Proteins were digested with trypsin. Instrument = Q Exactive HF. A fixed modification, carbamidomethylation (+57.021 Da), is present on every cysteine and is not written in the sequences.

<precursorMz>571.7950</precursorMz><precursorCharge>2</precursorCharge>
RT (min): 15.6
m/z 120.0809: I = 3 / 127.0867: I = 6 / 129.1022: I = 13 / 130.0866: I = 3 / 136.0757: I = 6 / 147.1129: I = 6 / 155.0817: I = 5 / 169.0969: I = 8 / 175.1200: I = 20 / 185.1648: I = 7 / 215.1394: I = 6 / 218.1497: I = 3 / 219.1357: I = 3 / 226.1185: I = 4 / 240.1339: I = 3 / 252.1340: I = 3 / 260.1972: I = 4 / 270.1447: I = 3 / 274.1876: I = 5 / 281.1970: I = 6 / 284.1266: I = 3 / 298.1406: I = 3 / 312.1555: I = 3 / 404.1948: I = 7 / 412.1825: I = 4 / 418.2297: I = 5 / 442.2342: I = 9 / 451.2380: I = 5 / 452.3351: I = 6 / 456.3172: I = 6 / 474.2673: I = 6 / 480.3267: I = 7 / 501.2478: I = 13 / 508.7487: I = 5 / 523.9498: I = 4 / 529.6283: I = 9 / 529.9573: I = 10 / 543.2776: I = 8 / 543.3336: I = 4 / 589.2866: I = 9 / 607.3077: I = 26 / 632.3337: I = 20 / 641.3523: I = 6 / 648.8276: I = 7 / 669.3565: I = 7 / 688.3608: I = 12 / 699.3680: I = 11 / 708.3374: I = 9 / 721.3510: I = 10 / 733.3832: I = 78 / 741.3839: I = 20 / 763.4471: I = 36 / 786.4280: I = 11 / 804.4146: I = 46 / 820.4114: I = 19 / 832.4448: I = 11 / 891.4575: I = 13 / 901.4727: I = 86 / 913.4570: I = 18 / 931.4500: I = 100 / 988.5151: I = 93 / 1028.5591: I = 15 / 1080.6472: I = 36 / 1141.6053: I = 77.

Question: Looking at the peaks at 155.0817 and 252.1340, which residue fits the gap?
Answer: Here the gap is 97.0523, a match for proline (P) with its residue mass of 97.0528.

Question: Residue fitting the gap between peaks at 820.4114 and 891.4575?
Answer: Gap: 71.0461 | Match: alanine (A) | Residue mass: 71.0371

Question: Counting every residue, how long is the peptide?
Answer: 11 residues.

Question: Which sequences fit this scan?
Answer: GPPAVNPEAYK, very high, 99%

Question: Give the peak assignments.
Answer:
mz,ion
127.0867,a2
129.1022,y1-18
130.0866,y1-17
136.0757,Imm-Y
147.1129,y1
155.0817,b2
252.1340,b3
298.1406,internal PEA
412.1825,internal NPEA
607.3077,y5
721.3510,y6
820.4114,y7
891.4575,y8
988.5151,y9

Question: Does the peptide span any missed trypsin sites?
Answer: Missed sites: 0.

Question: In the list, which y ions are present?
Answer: y1, y5, y6, y7, y8 and y9.

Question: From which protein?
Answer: STI1 domain-containing protein (CHLRE_03g189950v5, A0A2K3DY96), residues 413 to 423.

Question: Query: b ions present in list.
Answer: b2 and b3.